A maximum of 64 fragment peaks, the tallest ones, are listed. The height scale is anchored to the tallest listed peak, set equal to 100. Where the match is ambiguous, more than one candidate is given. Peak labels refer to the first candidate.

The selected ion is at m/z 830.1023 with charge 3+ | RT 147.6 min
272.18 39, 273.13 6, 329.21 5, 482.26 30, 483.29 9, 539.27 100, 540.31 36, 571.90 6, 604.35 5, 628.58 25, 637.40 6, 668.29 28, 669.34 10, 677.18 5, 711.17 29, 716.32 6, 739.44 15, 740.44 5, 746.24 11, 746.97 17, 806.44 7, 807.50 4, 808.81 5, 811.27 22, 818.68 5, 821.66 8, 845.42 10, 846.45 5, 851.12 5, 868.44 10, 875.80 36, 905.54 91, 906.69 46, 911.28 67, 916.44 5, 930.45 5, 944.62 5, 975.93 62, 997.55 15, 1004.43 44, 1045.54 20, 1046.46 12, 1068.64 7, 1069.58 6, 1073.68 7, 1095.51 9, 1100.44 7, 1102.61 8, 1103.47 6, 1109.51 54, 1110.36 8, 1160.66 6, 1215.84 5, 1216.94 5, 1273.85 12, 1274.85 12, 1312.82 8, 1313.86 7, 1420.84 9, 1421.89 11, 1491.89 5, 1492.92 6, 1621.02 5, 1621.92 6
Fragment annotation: 272.18 (y2 +PR); 482.26 (y4 +PI); 539.27 (y5 +G); 668.29 (y6 +E); 739.44 (y7 +A); 868.44 (y8 +E); 997.55 (y9 +E); 1068.64 (y10 +A); 329.21 (b1 +(tmt)-V); 604.35 (b3 +QF); 806.44 (b5 +SD); 905.54 (b6 +V); 1073.68 (b8 +PA); 1160.66 (b9 +S); 1273.85 (b10 +L); 637.40 (b10 2+); 1420.84 (b11 +F); 711.17 (b11 2+); 1491.89 (b12 +A); 746.24 (b12 2+); 1621.02 (b13 +E); 811.27 (b13 2+); 875.80 (b14 2+ +E); 911.28 (b15 2+ +A); 975.93 (b16 2+ +E); 1004.43 (b17 2+ +G); 1109.51 (b19 2+ +PI); 628.58 (b10-H2O 2+); 1045.54 (a8); 483.29 (y4 13C); 540.31 (y5 13C); 669.34 (y6 13C); 740.44 (y7 13C); 807.50 (b5 13C); 906.69 (b6 13C); 1069.58 (y10 13C); 1621.92 (b13 13C)
Peptide: (tmt)-VQFSDVPASLFAEEAEGPIPR
Match probability: 0.99
Molecular formula: C110[13C]4H175N26[15N]O35 | Calculated monoisotopic mass: 2487.2848 Da | Intensity explained: 82% | Backbone bonds with an ion: 15 of 20 | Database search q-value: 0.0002 | Organism: Paratrimastix pyriformis

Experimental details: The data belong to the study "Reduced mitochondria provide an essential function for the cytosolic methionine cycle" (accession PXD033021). This sample is of Paratrimastix pyriformis origin. Digestion of the proteins employed trypsin. Instrument used: Orbitrap Fusion. Fragmentation used: CID. MS2 resolution: low (0.5 m/z tolerance).